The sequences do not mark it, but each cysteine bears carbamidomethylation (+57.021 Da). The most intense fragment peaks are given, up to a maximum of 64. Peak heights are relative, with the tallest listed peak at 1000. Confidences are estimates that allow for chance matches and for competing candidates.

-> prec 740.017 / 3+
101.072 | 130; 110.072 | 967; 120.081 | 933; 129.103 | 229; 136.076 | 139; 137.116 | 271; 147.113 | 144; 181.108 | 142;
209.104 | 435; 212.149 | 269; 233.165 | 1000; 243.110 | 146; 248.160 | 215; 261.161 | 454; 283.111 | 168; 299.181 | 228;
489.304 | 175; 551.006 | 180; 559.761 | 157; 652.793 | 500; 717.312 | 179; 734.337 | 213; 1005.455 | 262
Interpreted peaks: 212.149 is y(2); 299.181 is y(3); 209.104 is b(2); 559.761 is b(9)^2; 652.793 is b(11)^2; 717.312 is b(12)^2; 137.116 is y(1)-18; 181.108 is a(2); 734.337 is parent-17^3; 101.072 is Imm-Q; 110.072 is Imm-H
Shortlist: {"HAEQER(+10.01)DELADEITNSASGK(+8.01)": 0.90}
PTMs: a heavy SILAC label on R6 and a heavy SILAC label on K20; Calculated mass: 2217.0265 Da; Matched intensity: 46%; Measured neutral mass: 2217.029 Da; Order not shown by the fragments: H1-A2, E3-L9, A10-D11, I13-A17, G19-K20

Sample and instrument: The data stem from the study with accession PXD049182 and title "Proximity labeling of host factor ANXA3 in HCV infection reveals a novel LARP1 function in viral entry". Sample details: organism: Homo sapiens; hepatitis C virus; strain: Huh7.5; material: cell lysate streptavidin pull-down; extract: biotinylated proteins, streptavidin enrichment, in-gel trypsin digest. Protease used: trypsin. Fragmentation: HCD; instrument: Q Exactive.